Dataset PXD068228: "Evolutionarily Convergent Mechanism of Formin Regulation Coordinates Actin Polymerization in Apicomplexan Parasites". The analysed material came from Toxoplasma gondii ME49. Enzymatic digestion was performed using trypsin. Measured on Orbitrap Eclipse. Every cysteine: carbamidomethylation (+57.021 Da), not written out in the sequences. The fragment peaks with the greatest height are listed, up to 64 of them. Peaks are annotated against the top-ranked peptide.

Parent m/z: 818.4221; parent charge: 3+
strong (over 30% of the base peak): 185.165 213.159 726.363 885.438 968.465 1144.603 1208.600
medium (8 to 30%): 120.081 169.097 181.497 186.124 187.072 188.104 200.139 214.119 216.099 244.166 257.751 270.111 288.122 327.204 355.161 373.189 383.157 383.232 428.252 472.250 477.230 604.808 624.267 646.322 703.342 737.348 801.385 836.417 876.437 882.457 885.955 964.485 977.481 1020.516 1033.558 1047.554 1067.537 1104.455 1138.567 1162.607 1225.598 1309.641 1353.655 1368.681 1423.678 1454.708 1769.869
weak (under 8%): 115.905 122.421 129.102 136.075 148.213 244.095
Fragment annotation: 726.363 y6 | 968.465 y9 +GGQ | 1067.537 y10 +V | 1138.567 y11 +A | 1225.598 y12 +S | 1353.655 y14 +GA | 1454.708 y15 +T | 801.385 y16++ +F | 1769.869 y18 +PA | 885.438 y18++ | 213.159 b2 +LV | 129.102 y1-H2O | 836.417 y7-H2O | 876.437 y18-H2O++ | 185.165 a2 | 214.119 int(VGG) | 216.099 int(GAS) | 270.111 int(AES-H2O) | 288.122 int(AES) | 120.081 F immonium
Leading candidate: LVAESALPAFTGASAVGGQPHMVDK (strong)
Elemental formula: C108H173N29O34S; Bond coverage: 10 of 24; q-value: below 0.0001; Protein match: Uncharacterized protein (TGME49_255160, S8F0C2); Taxon: Toxoplasma gondii